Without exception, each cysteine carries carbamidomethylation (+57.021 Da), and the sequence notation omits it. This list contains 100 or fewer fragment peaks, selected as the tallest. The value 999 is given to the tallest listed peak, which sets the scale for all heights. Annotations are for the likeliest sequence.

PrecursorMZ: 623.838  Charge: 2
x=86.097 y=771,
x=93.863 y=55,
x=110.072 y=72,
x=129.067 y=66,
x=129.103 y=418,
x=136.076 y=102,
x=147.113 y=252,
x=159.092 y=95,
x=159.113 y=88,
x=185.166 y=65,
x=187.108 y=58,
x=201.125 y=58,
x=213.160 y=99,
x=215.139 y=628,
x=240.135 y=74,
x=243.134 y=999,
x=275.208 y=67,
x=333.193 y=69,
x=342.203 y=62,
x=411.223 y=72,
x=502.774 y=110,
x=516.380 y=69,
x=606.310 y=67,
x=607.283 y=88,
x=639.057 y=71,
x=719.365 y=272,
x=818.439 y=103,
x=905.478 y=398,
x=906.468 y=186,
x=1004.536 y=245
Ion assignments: 147.113 y1 | 275.208 y2 | 719.365 y6 | 818.439 y7 | 905.478 y8 | 1004.536 y9 | 502.774 y9²⁺ | 243.134 b2 | 342.203 b3 | 129.103 y1-H2O | 411.223 b4-H2O | 215.139 a2 | 159.113 internal VS-CO | 187.108 internal VS | 86.097 immonium L/I
Call: LEVSVNSDQKK (very high)
Monoisotopic mass: 1245.6565 Da | Matched intensity: 79% | Cleavages seen: 6 of 10 | Protein match: Integrin alpha-V (Itgav, P43406) | Species: Mus musculus | Measured neutral mass: 1245.661 Da | Residues whose order the peaks leave open: L1-E2, N6-Q9

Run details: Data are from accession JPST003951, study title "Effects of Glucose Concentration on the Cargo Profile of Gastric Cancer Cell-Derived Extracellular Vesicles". Species of origin: Mus musculus. Sample conditions: strain: GAN-KP gastric cancer cells; material: extracellular vesicles from conditioned medium. Digestion was done with trypsin. Mass spectrometer: Q Exactive.